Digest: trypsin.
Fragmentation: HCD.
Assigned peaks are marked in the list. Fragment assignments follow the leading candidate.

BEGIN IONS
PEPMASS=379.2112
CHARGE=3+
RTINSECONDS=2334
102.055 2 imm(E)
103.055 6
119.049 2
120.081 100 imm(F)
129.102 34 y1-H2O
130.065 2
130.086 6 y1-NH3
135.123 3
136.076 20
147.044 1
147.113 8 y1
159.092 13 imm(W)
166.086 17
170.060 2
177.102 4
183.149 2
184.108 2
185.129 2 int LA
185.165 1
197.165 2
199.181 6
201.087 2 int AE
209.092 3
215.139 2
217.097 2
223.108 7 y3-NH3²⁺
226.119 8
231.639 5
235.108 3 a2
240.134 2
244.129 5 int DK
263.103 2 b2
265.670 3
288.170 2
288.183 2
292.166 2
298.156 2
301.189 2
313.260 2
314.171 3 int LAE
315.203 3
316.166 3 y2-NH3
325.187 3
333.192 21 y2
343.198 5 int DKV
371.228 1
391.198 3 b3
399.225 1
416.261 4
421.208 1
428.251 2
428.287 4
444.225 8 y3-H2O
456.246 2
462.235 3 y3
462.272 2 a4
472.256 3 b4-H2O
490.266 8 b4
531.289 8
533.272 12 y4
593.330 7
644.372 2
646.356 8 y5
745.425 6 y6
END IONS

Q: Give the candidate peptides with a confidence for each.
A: FDKVLAEWK
Confidence: confident, 99%
Alternative assignments: nothing close